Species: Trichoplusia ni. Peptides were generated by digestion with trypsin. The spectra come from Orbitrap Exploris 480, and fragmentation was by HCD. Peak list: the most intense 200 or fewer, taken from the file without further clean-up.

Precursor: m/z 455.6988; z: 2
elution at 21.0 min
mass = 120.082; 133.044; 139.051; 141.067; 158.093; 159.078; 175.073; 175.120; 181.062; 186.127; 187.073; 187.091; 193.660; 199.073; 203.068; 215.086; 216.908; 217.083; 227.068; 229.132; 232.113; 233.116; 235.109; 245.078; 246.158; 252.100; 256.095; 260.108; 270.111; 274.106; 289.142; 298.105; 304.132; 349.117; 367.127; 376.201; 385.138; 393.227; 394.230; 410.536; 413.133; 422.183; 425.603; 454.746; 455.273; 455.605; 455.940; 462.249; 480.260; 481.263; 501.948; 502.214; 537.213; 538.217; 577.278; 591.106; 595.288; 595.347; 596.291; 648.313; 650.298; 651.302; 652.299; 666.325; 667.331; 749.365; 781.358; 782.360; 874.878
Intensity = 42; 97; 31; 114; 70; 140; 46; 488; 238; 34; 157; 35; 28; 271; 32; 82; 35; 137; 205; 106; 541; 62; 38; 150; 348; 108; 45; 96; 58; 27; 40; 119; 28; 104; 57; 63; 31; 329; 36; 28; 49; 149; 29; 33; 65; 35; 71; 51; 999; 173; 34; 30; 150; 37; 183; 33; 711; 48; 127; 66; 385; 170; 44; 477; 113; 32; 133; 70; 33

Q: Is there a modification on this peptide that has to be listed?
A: No, there is none to report.

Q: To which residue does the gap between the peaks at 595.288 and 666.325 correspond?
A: The distance between the peaks is 71.037, which fits the residue mass of alanine (A), 71.037.

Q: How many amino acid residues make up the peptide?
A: 8 residues.

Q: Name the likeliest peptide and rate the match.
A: EDADSFAR
Estimated confidence: 99%

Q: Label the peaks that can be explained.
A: 480.260 (y4) | 595.288 (y5) | 175.120 (y1) | 666.325 (y6) | 246.158 (y2) | 393.227 (y3) | 227.068 (b2-H2O) | 577.278 (y5-H2O) | 481.263 (y4 M+1) | 187.073 (internal-DA) | 245.078 (b2) | 159.078 (internal-DA-CO) | 217.083 (a2) | 781.358 (y7) | 596.291 (y5 M+1) | 298.105 (b3-H2O) | 667.331 (y6 M+1) | 229.132 (y2-NH3) | 158.093 (y1-NH3) | 782.360 (y7 M+1) | 648.313 (y6-H2O) | 376.201 (y3-NH3) | 462.249 (y4-H2O) | 413.133 (b4-H2O) | 175.073 (internal-DS-CO) | 256.095 (internal-ADS-H2O) | 120.082 (imm(F)) | 289.142 (y5-H2O(2+)) | 235.109 (internal-SF) | 394.230 (y3 M+1) | 203.068 (internal-DS) | 274.106 (internal-ADS)

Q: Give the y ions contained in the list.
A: y1, y2, y3, y4, y5, y6 and y7.

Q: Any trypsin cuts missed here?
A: No.

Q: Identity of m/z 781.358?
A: m/z 781.358: y7, the last 7 residues (DADSFAR), charge 1+.

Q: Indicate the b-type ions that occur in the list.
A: b2.